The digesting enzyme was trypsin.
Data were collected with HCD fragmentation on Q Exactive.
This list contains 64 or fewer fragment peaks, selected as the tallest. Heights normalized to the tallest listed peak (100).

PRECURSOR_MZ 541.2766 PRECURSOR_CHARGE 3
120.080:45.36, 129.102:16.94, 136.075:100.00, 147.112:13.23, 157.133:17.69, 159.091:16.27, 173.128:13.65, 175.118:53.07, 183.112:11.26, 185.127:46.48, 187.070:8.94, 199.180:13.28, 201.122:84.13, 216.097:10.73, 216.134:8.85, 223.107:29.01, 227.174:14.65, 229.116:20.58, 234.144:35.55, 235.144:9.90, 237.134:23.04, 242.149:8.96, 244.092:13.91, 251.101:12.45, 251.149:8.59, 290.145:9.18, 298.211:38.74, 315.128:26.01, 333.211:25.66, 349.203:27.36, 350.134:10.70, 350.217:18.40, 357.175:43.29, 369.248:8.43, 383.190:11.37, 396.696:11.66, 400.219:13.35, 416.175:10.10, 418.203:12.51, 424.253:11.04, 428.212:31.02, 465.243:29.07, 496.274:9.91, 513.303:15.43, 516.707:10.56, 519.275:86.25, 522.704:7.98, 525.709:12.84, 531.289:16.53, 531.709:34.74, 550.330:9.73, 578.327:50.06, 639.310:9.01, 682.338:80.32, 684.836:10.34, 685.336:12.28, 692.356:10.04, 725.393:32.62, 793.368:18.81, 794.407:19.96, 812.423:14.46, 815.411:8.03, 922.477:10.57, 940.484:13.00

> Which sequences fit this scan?
DLVHLFSQYGEVSK
Estimated confidence: almost certain, 99%

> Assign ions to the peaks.
120.08	imm. F
129.10	y1-H2O+
136.08	imm. Y
147.11	y1+
187.07	internal GE
201.12	a2+
216.10	internal SQ
216.13	y2-H2O+
229.12	b2+
234.14	y2+
237.13	internal VH
251.15	internal HL
333.21	y3+
350.13	internal YGE
350.22	internal LVH
396.70	y7-H2O++
465.24	b4+
519.28	y5+
550.33	a5+
578.33	b5+
639.31	y11-NH3++
682.34	y6+
725.39	b6+
793.37	y7-NH3+
794.41	b7-H2O+
812.42	b7+
922.48	b8-H2O+
940.48	b8+

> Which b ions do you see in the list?
b2, b4, b5, b6, b7 and b8.

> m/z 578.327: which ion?
That peak, m/z 578.327, is b5+: the first 5 residues (DLVHL), charge 1+.

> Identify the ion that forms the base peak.
The peak at m/z 136.075 is imm. Y: the immonium ion of tyrosine.

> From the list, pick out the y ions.
y1, y2, y3, y5 and y6.